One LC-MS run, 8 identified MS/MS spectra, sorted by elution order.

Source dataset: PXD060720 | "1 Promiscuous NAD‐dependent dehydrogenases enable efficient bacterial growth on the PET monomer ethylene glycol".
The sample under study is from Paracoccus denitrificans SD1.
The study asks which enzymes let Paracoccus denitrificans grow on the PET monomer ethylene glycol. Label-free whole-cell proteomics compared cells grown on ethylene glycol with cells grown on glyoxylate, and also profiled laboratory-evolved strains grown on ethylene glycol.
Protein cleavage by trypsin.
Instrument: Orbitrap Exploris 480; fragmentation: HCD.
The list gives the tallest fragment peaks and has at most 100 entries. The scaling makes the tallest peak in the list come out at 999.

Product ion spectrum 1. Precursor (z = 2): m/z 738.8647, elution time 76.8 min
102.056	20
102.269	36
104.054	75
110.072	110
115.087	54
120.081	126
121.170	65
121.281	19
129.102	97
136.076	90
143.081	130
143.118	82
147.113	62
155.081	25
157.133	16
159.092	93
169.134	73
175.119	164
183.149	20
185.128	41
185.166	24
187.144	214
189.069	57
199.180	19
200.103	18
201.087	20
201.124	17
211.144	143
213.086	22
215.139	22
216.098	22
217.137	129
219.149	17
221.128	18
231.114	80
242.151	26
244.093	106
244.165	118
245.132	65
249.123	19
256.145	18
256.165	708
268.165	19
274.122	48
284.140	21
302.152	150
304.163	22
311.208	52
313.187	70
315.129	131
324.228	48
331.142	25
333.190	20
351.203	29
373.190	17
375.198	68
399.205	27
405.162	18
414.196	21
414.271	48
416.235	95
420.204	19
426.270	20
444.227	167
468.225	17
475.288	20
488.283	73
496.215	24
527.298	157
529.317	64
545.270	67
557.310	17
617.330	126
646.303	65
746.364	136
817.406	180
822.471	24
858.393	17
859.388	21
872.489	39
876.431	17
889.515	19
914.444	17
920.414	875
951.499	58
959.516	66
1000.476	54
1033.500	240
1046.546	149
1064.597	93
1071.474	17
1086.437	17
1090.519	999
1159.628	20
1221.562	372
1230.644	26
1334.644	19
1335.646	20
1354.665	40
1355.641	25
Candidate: AALMGICAEELAER (confidence 0.90)
Neutral mass: 1475.715 Da
Peak labels:
E immonium 102.06
M immonium 104.05
a2 115.09
b2 143.08
AL-CO internal 157.13
y1 175.12
AL internal 185.13
MG internal 189.07
AE internal 201.09
LM-CO internal 217.14
LM internal 245.13
b3 256.17
GIC internal 274.12
LMG internal 302.15
y2 304.16
ALMG internal 373.19
y3 375.20
MGIC internal 405.16
a5 416.24
b5 444.23
y4 488.28
a6 529.32
b6 557.31
y5 617.33
y6 746.36
y7 817.41
y8 920.41
y9 1033.50
y10 1090.52
y11 1221.56
y12 1334.64
y12+i 1335.65

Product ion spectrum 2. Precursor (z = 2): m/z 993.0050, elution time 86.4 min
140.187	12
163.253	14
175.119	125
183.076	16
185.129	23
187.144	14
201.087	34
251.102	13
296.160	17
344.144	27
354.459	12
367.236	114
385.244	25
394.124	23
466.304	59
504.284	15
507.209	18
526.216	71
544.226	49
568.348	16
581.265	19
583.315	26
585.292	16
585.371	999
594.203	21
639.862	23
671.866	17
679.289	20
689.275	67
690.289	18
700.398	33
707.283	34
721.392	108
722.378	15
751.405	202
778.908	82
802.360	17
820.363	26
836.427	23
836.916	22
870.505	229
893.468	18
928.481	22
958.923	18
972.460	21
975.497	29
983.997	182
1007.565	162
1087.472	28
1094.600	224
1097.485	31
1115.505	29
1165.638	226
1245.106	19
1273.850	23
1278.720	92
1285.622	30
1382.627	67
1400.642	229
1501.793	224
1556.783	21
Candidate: EALDDYLASHGLDPSLLR (confidence 0.99)
Modifications: none; Formula: C87H137N23O30; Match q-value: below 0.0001; Neutral mass: 1983.995 Da; Order taken from the database: G11-L12, P14-L17
Peak labels:
y1 175.12
b2-H2O 183.08
AL internal 185.13
b2 201.09
b3-H2O 296.16
LDD internal 344.14
DDY internal 394.12
y9^2 504.28
LDDY internal 507.21
b5-H2O 526.22
b5 544.23
y5-NH3 568.35
y11^2 583.32
y5 585.37
y12^2 639.86
a6 679.29
b6-H2O 689.28
y6 700.40
b6 707.28
y13^2 721.39
y14^2 778.91
b7-H2O 802.36
b7 820.36
y15^2 836.43
y8 870.51
y17^2 928.48
precursor-H2O^2 984.00
y9 1007.57
y10 1094.60
b10-H2O 1097.49
b10 1115.51
y11 1165.64
y12 1278.72
b12 1285.62
b13-H2O 1382.63
b13 1400.64
y14 1556.78

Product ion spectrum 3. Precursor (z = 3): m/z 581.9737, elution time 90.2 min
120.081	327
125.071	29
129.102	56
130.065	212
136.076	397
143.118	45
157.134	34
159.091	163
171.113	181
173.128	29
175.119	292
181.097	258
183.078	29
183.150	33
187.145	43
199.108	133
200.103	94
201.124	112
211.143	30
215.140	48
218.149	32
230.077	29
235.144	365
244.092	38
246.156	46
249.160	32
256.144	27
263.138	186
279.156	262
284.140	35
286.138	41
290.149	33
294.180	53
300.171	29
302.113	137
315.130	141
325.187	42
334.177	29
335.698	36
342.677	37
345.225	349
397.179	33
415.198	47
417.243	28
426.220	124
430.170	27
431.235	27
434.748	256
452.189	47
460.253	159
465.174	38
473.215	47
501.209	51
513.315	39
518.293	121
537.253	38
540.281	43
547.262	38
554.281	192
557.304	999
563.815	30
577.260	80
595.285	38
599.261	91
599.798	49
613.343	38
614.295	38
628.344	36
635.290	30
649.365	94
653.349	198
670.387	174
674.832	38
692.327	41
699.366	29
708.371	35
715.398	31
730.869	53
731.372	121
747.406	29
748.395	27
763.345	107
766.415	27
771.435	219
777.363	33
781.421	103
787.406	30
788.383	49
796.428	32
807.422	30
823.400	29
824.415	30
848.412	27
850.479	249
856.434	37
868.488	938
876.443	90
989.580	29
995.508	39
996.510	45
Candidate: YVAQDWLPTLPDVAR (confidence 0.99)
Modifications: none; Formula: C81H122N20O23; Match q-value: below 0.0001; Neutral mass: 1742.899 Da; Order taken from the database: Y1-V2, Q4-D5
Peak labels:
Y immonium 136.08
VA-CO internal 143.12
W immonium 159.09
VA internal 171.11
y1 175.12
PT-H2O internal 181.10
LP-CO internal 183.15
TL-CO internal 187.15
PT internal 199.11
AQ internal 200.10
LP internal 211.14
TL internal 215.14
a2 235.14
QD internal 244.09
y2 246.16
b2 263.14
y5^2 279.16
DVA internal 286.14
WL internal 300.17
DW internal 302.11
AQD internal 315.13
b3 334.18
y6^2 335.70
y3 345.23
DWL internal 415.20
QDW internal 430.17
y8^2 434.75
y4 460.25
AQDW internal 501.21
y5-NH3 540.28
y5 557.30
b5 577.26
y6 670.39
b6 763.35
y7 771.44
y8-H2O 850.48
y8 868.49

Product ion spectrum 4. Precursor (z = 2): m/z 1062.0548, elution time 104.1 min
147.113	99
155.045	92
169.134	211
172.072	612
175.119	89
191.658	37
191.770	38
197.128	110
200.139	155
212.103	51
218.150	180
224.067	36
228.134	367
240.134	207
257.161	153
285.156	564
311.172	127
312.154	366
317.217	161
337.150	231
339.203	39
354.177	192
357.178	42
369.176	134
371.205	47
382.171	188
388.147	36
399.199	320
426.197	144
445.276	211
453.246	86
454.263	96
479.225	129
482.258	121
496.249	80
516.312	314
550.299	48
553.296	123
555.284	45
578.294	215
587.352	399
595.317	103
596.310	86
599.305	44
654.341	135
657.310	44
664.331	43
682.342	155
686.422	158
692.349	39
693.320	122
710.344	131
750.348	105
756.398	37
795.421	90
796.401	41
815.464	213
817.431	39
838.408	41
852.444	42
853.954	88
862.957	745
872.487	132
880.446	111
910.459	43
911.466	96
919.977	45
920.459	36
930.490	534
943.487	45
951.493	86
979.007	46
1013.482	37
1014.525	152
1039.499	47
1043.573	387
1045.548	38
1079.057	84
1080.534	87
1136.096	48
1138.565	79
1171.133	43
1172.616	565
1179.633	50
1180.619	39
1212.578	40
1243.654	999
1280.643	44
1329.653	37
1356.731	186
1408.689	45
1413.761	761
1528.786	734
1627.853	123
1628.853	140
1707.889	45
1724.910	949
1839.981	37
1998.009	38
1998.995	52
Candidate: GNLNPVDGLAEIDEVAAQVAK (confidence 0.99)
Modifications: none; Formula: C91H151N25O33; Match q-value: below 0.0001; Neutral mass: 2122.095 Da; Order taken from the database: G1-N2
Peak labels:
y1 147.11
b2-NH3 155.05
PV-CO internal 169.13
b2 172.07
PV internal 197.13
y2-H2O 200.14
NP internal 212.10
y2 218.15
NL internal 228.13
a3 257.16
b3 285.16
NPV internal 311.17
PVD internal 312.15
y3 317.22
DGLA internal 357.18
PVDG internal 369.18
a4 371.21
b4-NH3 382.17
b4 399.20
NPVD internal 426.20
y4 445.28
b5-NH3 479.23
PVDGL internal 482.26
b5 496.25
y5 516.31
PVDGLA internal 553.30
b6-NH3 578.29
y6 587.35
b6 595.32
y7 686.42
b7-NH3 693.32
b7 710.34
b8-NH3 750.35
y8 815.46
y17-H2O^2 853.95
y17^2 862.96
b9 880.45
y18-NH3^2 911.47
y18^2 919.98
y9 930.49
b10 951.49
y10 1043.57
b11 1080.53
y11 1172.62
y12 1243.65
y13 1356.73
y14 1413.76
y15 1528.79
y16 1627.85
y16+i 1628.85
y17-NH3 1707.89
y17 1724.91

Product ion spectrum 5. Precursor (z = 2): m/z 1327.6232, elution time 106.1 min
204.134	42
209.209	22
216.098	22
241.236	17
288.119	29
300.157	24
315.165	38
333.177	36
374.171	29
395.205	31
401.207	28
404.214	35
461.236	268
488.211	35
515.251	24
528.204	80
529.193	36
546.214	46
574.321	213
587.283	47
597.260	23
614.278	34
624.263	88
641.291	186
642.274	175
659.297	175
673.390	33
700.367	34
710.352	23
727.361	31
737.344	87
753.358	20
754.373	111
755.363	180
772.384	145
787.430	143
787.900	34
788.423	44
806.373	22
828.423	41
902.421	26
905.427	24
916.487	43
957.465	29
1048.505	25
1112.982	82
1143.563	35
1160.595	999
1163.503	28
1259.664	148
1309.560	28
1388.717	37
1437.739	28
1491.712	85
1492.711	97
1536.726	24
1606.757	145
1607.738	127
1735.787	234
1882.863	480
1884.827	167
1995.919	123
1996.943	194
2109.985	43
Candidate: GSNTGELIFEDCEVPFENVLGAEGK (confidence 0.90)
Neutral mass: 2653.232 Da
Peak labels:
y2 204.13
NT internal 216.10
TGE internal 288.12
GEL internal 300.16
y3-H2O 315.17
y3 333.18
PFE internal 374.17
y4 404.21
y5 461.24
PFEN internal 488.21
b6-H2O 528.20
b6-NH3 529.19
b6 546.21
y6 574.32
PFENV internal 587.28
b7-H2O 641.29
b7-NH3 642.27
b7 659.30
y7 673.39
PFENVL internal 700.37
b8-H2O 754.37
b8-NH3 755.36
b8 772.38
y8 787.43
b9-NH3 902.42
y9 916.49
b10 1048.51
y11-NH3 1143.56
y11 1160.60
y12 1259.66
y13 1388.72
y14 1491.71
y14+i 1492.71
y15 1606.76
y16 1735.79
y17 1882.86
y18 1995.92

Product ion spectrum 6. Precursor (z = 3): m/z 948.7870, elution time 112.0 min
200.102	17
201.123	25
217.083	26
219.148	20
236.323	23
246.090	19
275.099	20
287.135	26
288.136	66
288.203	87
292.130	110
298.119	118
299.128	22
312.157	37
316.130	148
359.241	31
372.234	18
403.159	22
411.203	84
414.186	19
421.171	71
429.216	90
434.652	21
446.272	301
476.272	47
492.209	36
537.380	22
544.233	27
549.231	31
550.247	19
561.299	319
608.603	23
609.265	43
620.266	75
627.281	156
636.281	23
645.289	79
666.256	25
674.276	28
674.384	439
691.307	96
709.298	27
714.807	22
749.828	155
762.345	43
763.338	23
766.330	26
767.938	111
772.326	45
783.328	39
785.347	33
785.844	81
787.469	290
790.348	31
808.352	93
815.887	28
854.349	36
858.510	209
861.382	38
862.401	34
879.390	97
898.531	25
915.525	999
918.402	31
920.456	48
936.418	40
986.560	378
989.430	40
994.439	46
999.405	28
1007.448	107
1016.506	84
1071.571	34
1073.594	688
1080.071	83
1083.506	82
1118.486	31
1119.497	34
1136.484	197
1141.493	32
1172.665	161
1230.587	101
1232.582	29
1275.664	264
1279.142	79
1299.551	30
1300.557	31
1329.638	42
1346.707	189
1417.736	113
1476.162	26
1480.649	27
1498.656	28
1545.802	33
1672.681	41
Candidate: EWIDTYAGAEYQAACVSAGALLDSAIR (confidence 0.90)
Neutral mass: 2843.339 Da
Peak labels:
QA internal 200.10
DT internal 217.08
AAC internal 246.09
SAGA internal 287.14
a2 288.14
y2 288.20
YQ internal 292.13
b2-H2O 298.12
b2 316.13
y3 359.24
EYQ-H2O internal 403.16
b3-H2O 411.20
EYQ internal 421.17
b3 429.22
y4 446.27
AEYQ internal 492.21
b4 544.23
y5 561.30
b5-H2O 627.28
b5 645.29
y6 674.38
y7 787.47
b6-H2O 790.35
b6 808.35
y8 858.51
b7-H2O 861.38
b7 879.39
y9 915.53
b8-H2O 918.40
b8 936.42
y10 986.56
b9-H2O 989.43
b9 1007.45
y11 1073.59
b10-H2O 1118.49
b10-H2O+i 1119.50
b10 1136.48
y12 1172.67
y13 1275.66
b11 1299.55
b11+i 1300.56
y14 1346.71
y15 1417.74
b13-H2O 1480.65
b13 1498.66
y16 1545.80
b15 1672.68

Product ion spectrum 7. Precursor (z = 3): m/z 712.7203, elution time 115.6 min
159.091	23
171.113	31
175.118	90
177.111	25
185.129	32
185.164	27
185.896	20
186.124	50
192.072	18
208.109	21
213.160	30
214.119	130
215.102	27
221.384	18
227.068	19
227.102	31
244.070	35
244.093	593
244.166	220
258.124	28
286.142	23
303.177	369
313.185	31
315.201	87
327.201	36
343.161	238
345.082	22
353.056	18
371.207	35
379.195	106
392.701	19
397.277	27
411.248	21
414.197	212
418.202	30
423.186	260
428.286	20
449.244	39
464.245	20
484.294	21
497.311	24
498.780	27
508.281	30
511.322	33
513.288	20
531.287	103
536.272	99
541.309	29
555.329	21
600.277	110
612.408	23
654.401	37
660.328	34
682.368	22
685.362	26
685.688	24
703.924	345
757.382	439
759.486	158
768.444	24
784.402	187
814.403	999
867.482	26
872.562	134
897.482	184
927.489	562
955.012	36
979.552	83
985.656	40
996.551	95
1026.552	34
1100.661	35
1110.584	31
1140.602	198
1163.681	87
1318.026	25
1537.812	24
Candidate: DQVAWIALVNVLGPELDQR (confidence 0.99)
Modifications: none; Formula: C96H154N26O29; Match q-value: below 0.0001; Neutral mass: 2135.139 Da; Order taken from the database: D1-Q2, I6-A7
Peak labels:
W immonium 159.09
VA internal 171.11
y1 175.12
IA internal 185.13
LV-CO internal 185.16
VN-CO internal 186.12
LV internal 213.16
VN internal 214.12
b2-NH3 227.07
PE internal 227.10
b2 244.09
AW internal 258.12
y2 303.18
VNV internal 313.19
LVN internal 327.20
b3 343.16
AWI internal 371.21
y6^2 379.20
IALV internal 397.28
b4 414.20
y3 418.20
y8^2 464.25
WIAL internal 484.29
y4 531.29
b5 600.28
y5 660.33
y6 757.38
b7 784.40
y7 814.40
b8 897.48
y8 927.49
b9 996.55
y9 1026.55
b10 1110.58
y10 1140.60

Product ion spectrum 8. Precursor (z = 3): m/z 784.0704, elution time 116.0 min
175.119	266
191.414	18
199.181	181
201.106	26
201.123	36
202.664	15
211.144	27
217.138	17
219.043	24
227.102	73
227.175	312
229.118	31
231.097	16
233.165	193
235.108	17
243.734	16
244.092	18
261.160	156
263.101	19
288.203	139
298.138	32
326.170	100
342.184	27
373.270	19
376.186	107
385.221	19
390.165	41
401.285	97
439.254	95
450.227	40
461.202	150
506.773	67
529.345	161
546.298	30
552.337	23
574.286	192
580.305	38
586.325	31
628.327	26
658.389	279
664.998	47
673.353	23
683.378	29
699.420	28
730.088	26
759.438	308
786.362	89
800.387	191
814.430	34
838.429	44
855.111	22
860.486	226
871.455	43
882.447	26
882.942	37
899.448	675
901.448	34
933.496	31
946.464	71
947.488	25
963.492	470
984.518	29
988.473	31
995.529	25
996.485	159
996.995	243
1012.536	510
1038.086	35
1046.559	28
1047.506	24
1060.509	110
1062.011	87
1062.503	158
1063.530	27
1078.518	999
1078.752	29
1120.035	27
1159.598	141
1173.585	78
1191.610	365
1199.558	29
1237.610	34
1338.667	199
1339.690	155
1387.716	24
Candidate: LPEYAPEVLFLDCTTEQLLR (confidence 0.90)
Neutral mass: 2349.189 Da
Peak labels:
y1 175.12
LL-CO internal 199.18
EV-CO internal 201.12
b2 211.14
DC internal 219.04
PE internal 227.10
LL internal 227.18
EV internal 229.12
TE internal 231.10
LF-CO internal 233.17
YA internal 235.11
LF internal 261.16
y2 288.20
APE internal 298.14
PEV internal 326.17
FLD internal 376.19
PEY internal 390.17
y3 401.29
PEVL internal 439.25
PEYA internal 461.20
y4 529.35
b5 574.29
PEVLF internal 586.33
y5 658.39
y6 759.44
b7 800.39
y7 860.49
a8 871.46
b8 899.45
y8-NH3 946.46
y8 963.49
b9 1012.54
y9-H2O 1060.51
y18-NH3^2 1062.01
y9 1078.52
b10 1159.60
y10-H2O 1173.59
y10 1191.61
y11 1338.67
b12 1387.72